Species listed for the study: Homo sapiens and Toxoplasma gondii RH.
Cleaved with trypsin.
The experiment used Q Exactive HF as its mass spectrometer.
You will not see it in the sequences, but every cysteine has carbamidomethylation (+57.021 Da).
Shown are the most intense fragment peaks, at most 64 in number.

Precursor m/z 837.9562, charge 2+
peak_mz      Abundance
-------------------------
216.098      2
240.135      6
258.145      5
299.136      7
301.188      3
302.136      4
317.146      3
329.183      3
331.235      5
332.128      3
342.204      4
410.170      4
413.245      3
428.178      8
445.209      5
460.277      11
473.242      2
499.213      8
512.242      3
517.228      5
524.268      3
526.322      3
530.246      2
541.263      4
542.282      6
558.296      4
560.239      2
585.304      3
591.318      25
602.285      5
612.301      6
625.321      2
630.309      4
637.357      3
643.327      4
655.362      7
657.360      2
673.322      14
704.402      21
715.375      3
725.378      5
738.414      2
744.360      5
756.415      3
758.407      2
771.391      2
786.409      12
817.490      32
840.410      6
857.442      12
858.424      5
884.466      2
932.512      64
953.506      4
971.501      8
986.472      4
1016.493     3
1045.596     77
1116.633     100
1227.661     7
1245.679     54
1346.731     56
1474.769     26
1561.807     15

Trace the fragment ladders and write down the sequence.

The precursor has m/z 837.9562 and charge 2+, which gives a neutral mass of 1673.898 Da.

y series from the C-terminal end, starting value H2O + H+ (19.018):
y ion 331.235: +312.217 = a gap consistent with R + R
y ion 460.277: +129.042 = E
y ion 591.318: +131.041 = M
y ion 704.402: +113.084 = L/I
y ion 817.490: +113.088 = L/I
y ion 932.512: +115.022 = D
y ion 1045.596: +113.084 = L/I
y ion 1116.633: +71.037 = A
y ion 1245.679: +129.046 = E
y ion 1346.731: +101.052 = T
y ion 1561.807: +215.076 = possibly N + T, or Q + S (order not shown)
What is left from the last y ion to MH+: 113.10 = L/I

The b series goes from the N-terminus, and its starting value is a proton (1.007):
b ion 258.145: +257.138 = possibly E + K, or R + T (order not shown)
b ion 329.183: +71.038 = A
b ion 630.309: +301.126 = possibly D + W (order not shown)
b ion 858.424: +228.115 = possibly D + L/I, or E + V (order not shown)
b ion 971.501: +113.077 = L/I

Joining the ladders at b 258.145 and y 1561.807: 144.04 = possibly G + S (order not shown)

Combined: L(144.04 Da)ATEALDLLME(312.217 Da). These steps give only the mass of each gap. Any L could be I.

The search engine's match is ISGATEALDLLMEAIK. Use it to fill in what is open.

The gap of 144.04 is SG, calculated 144.053.
The gap of 312.217 is AIK, calculated 312.216.
The whole peptide comes to 1673.891 Da, against 1673.898 measured.

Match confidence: 0.99
Peak identities:
1116.633: y10
1045.596: y9
932.512: y8
1346.731: y12
1245.679: y11
817.490: y7
1474.769: y14
591.318: y5
704.402: y6
1561.807: y15
460.277: y4
971.501: b10
1227.661: y11-H2O
612.301: b7-H2O
240.135: b3-H2O
840.410: b9-H2O
858.424: b9
725.378: b8-H2O
331.235: y3
258.145: b3
445.209: int LMEA
953.506: b10-H2O
342.204: int LDL
630.309: b7
302.136: int ATE
541.263: b6-H2O
332.128: int MEA
329.183: b4
301.188: a4
317.146: int SGAT
473.242: int DLLM
216.098: int SGA